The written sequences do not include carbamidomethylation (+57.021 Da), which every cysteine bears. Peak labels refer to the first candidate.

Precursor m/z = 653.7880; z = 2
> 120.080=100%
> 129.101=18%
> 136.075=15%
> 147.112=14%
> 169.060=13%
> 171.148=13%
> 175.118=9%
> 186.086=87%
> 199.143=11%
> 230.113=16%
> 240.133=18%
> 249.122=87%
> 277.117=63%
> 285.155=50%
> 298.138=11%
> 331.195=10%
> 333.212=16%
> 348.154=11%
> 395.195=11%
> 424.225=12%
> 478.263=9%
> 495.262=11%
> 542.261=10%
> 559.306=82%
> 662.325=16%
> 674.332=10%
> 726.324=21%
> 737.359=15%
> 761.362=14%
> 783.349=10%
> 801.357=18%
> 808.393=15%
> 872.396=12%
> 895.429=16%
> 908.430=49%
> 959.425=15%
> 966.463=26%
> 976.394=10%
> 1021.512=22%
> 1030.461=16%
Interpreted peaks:
- 147.112: y1 +K
- 395.195: y3 +M(+15.99)T
- 542.261: y4 +F
- 801.357: y6 +GW(+15.99)
- 872.396: y7 +A
- 959.425: y8 +S
- 1030.461: y9 +A
- 277.117: b2 +FE
- 348.154: b3 +A
- 129.101: y1-18
- 331.195: y3-64
- 478.263: y4-64
- 726.324: y5-18
- 737.359: y6-64
- 783.349: y6-18
- 808.393: y7-64
- 895.429: y8-64
- 966.463: y9-64
- 249.122: a2
- 230.113: internal ASA
- 120.080: F immonium
Proposed sequence: FEASAGW(+15.99)FM(+15.99)TK
Probability: 0.75
Close rivals: other, probability 0.25

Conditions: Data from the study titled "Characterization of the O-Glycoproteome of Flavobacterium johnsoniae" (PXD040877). Source species: Flavobacterium johnsoniae UW101. Sample details: strain: UW101; material: soluble fraction; extract: SDS-PAGE gel bands, trypsin digest. Cleaved with trypsin. The data come from Orbitrap Fusion Lumos.